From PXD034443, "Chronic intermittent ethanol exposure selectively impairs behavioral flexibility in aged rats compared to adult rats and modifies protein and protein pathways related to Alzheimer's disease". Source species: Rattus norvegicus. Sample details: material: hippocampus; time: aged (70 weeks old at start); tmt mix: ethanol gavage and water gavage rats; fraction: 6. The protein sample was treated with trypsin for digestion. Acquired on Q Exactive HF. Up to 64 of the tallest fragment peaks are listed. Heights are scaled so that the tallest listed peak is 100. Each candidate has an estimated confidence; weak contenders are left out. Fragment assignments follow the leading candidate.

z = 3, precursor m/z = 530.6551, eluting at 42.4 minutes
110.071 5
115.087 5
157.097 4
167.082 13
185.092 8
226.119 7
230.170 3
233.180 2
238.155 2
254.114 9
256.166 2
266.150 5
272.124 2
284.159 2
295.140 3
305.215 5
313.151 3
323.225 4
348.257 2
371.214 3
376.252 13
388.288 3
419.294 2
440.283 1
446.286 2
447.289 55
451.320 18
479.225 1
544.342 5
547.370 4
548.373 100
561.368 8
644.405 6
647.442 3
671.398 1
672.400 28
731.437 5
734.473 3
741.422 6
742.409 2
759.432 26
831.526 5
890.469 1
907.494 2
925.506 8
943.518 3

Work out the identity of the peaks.
451.320 y1 +K[TMTpro], 548.373 y2 +P, 647.442 y3 +V, 734.473 y4 +S, 831.526 y5 +P, 376.252 b1 +[TMTpro]-A, 447.289 b2 +A, 544.342 b3 +P, 672.400 b4 +Q, 759.432 b5 +S, 943.518 b7 +PS, 741.422 b5-H2O, 742.409 b5-NH3, 925.506 b7-H2O, 348.257 a1, 419.294 a2, 644.405 a4, 731.437 a5, 157.097 int SP-CO, 167.082 int SP-H2O, 185.092 int SP, 226.119 int PQ, 254.114 int SPS-H2O, 266.150 int PSV-H2O, 272.124 int SPS, 284.159 int PSV, 295.140 int PQS-H2O, 313.151 int PQS, 305.215 whole tag

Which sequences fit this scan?
[TMTpro]-AAPQSPSVPK[TMTpro], probability 99%